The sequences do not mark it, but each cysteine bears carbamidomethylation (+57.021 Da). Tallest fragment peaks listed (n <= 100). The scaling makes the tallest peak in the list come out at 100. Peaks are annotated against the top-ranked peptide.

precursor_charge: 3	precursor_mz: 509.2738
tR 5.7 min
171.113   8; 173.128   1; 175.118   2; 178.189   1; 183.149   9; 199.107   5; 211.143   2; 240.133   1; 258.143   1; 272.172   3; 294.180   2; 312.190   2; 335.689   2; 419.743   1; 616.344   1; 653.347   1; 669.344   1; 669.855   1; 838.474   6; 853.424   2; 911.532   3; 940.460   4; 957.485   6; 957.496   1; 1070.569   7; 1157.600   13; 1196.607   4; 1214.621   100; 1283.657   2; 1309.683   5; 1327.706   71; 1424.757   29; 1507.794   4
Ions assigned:
- y1, 175.118
- y2, 272.172
- y5++, 335.689
- y8, 957.485
- y9, 1070.569
- y10, 1157.600
- y11, 1214.621
- y12, 1327.706
- y13, 1424.757
- b2, 199.107
- b3, 312.190
- y5-NH3, 653.347
- y7-NH3, 853.424
- y8-NH3, 940.460
- y11-H2O, 1196.607
- y12-H2O, 1309.683
- b3-H2O, 294.180
- a2, 171.113
- int(PL-CO), 183.149
- int(PL), 211.143
- int(LGS-H2O), 240.133
- int(LGS), 258.143
Sequence: TPLGSISAENQRPR (0.99)
Mods: none
Formula: C63H108N22O22
Theoretical neutral mass: 1524.8009 Da
Order not fixed by the main ion series: S7-E9, N10-R12

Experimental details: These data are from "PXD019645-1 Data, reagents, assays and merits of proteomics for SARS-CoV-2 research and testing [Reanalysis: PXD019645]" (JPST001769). For digestion, trypsin was used. Instrument used: Orbitrap Fusion Lumos.